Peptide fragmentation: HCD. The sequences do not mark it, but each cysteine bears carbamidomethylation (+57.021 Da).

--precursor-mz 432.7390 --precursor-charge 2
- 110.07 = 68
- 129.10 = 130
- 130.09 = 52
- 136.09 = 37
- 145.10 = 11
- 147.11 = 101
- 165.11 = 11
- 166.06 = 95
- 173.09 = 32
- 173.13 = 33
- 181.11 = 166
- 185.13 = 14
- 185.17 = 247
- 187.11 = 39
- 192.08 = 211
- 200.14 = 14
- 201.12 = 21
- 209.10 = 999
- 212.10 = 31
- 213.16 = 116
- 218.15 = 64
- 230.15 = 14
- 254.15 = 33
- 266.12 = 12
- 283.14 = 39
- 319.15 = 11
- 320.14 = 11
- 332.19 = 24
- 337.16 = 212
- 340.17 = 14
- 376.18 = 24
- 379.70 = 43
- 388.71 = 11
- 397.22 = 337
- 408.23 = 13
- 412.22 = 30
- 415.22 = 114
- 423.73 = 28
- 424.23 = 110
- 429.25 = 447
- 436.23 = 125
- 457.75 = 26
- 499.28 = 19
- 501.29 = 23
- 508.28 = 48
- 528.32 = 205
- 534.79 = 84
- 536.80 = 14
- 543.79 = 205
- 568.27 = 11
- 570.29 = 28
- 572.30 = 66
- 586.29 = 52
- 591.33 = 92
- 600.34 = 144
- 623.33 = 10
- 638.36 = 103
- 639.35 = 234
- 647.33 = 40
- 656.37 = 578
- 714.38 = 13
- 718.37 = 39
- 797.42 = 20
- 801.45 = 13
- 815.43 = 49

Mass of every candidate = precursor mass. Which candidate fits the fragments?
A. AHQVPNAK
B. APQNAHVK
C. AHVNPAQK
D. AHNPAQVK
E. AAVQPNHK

Choice A, AHQVPNAK. The b and y ions that match come to 12 for A, 3 for B, 5 for C, 5 for D and 4 for E.

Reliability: high
Fragment ions: {"110.07": "immonium H", "129.10": "y1-H2O", "130.09": "y1-NH3", "147.11": "y1", "181.11": "a2", "200.14": "y2-H2O", "201.12": "y2-NH3", "209.10": "b2", "212.10": "internal PN", "218.15": "y2", "266.12": "internal HQ", "283.14": "internal PNA", "319.15": "b3-H2O", "320.14": "b3-NH3", "332.19": "y3", "337.16": "b3", "388.71": "y7-NH3 2+", "397.22": "y7 2+", "412.22": "y4-NH3", "423.73": "prec-H2O 2+", "424.23": "prec-NH3 2+", "429.25": "y4", "436.23": "b4", "528.32": "y5", "639.35": "y6-NH3", "647.33": "b6", "656.37": "y6", "718.37": "b7"}